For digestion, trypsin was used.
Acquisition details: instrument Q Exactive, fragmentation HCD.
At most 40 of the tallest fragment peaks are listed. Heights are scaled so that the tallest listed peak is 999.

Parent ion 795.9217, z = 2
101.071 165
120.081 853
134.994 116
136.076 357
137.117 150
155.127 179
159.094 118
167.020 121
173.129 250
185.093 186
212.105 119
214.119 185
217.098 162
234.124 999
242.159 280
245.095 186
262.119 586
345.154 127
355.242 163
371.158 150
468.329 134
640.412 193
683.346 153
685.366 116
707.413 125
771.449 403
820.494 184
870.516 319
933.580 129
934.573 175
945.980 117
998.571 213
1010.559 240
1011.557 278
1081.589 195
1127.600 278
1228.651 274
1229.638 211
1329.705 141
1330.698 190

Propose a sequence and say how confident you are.
NFTTEQVTAMLLSK(+8) - 0.99

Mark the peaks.
y1 (155.127), y2 (242.159), y3 (355.242), y4 (468.329), y7 (771.449), y8 (870.516), y9 (998.571), y10 (1127.600), y11 (1228.651), y12 (1329.705), b2 (262.119), y1-H2O (137.117), b2-NH3 (245.095), b3-H2O (345.154), a2 (234.124), imm(Q) (101.071), imm(F) (120.081), y12 isotope (1330.698)

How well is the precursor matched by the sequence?
The calculated m/z is 795.9180, so the error is +4.7 ppm.

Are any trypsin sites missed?
There are none.